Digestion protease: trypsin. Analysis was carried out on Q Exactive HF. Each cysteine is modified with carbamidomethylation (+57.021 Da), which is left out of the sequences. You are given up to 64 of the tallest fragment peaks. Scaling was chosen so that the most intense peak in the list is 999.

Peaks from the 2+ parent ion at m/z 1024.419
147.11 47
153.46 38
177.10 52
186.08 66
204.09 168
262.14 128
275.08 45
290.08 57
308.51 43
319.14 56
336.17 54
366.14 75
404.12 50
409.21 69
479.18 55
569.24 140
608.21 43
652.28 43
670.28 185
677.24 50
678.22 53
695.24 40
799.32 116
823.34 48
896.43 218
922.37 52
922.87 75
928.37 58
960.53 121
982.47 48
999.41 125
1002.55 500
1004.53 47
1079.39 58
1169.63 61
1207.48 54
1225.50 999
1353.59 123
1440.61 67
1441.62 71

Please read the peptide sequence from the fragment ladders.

Precursor: m/z 1024.419; charge: 2+; neutral mass: 2046.823 Da.

Beginning at water plus a proton (19.018), read the y ions from the C-terminus:
y1 147.11: +128.09 = K
y2 262.14: +115.03 = D
y3 409.21: +147.07 = F
y4 569.24: +160.03 = C(+57.02)
y5 670.28: +101.04 = T
y6 799.32: +129.04 = E
y7 928.37: +129.05 = E
y8 999.41: +71.04 = A
y10 1225.50: +226.09 = a gap (could be E + P, in either order)
y11 1353.59: +128.09 = K
y12 1440.61: +87.02 = S
The last y ion falls 607.22 short of MH+, which corresponds to an open gap

Reading the b ions from the N-terminus, with a proton (1.007) as the start:
b? 319.14: +318.13 = an open gap
b? 479.18: +160.04 = C(+57.02)
b? 608.21: +129.03 = E
b? 695.24: +87.03 = S
b? 823.34: +128.10 = K

Sequence with mass gaps: [318.13]CESK[226.09]AEETCFDK.

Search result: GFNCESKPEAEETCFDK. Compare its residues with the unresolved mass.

318.13 = GFN (calculated 318.133)
226.09 = PE (calculated 226.095)
The peptide's calculated mass is 2046.830 Da.

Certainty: 0.99
Annotated peaks: [(147.11, "y1"), (262.14, "y2"), (409.21, "y3"), (569.24, "y4"), (670.28, "y5"), (799.32, "y6"), (928.37, "y7"), (999.41, "y8"), (1225.50, "y10"), (1353.59, "y11"), (1440.61, "y12"), (922.37, "y15++"), (319.14, "b3"), (479.18, "b4"), (608.21, "b5"), (695.24, "b6"), (823.34, "b7"), (652.28, "y5-H2O"), (1207.48, "y10-H2O"), (677.24, "b6-H2O"), (678.22, "b6-NH3"), (177.10, "a2"), (275.08, "int. NC"), (290.08, "int. CE"), (404.12, "int. NCE"), (922.87, "y15++ M+1"), (1441.62, "y12 M+1")]